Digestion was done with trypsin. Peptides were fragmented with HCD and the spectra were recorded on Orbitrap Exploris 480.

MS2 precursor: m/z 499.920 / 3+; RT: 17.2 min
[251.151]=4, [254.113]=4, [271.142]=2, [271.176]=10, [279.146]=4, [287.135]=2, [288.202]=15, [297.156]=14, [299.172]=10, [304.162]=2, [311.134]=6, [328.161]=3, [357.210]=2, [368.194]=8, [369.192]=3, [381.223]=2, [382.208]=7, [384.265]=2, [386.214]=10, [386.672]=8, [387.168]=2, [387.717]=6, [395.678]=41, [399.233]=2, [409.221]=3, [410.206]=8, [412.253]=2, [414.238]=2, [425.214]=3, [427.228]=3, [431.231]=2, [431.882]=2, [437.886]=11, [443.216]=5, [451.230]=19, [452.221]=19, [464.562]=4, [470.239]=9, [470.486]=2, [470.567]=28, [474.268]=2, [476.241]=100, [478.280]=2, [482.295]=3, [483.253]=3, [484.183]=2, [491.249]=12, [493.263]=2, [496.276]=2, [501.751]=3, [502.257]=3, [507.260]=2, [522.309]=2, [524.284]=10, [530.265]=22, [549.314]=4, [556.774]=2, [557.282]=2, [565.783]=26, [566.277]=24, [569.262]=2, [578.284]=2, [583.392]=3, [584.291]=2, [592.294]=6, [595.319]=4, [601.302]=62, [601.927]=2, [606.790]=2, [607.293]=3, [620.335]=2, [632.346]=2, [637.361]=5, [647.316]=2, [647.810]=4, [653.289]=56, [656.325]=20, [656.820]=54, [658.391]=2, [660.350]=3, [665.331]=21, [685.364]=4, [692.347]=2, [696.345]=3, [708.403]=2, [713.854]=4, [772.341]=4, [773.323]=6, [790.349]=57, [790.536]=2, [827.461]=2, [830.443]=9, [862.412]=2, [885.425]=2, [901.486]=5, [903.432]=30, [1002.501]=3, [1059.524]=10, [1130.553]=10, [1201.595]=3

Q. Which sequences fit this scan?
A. APQAAGVIHSDFER (high, 99%)

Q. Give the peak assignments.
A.
y13^3+	476.241
y11^2+	601.302
y6	790.349
y5	653.289
y12-NH3^2+	656.820
y6^2+	395.678
y7	903.432
y10^2+	565.783
y9^2+	530.265
y12^2+	665.331
y12-H2O^2+	656.325
y3	451.230
y7^2+	452.221
b3	297.156
internal PQAAGV	524.284
y9	1059.524
internal AAGV	299.172
y10	1130.553
b4	368.194
y6-H2O^2+	386.672
y11-H2O^2+	592.294
y6-NH3	773.323
y7-H2O^2+	443.216
y13^2+	713.854
b7	595.319
b3-H2O	279.146
internal IH	251.151
y6-H2O	772.341
y8^2+ 13C	502.257
internal PQAAG	425.214
y11	1201.595
y8^2+	501.751
internal QAAG	328.161
y8	1002.501
y10-H2O^2+	556.774
y2	304.162
y7-H2O	885.425
y6-NH3^2+	387.168
internal QAA	271.142
y2-NH3	287.135
b8	708.403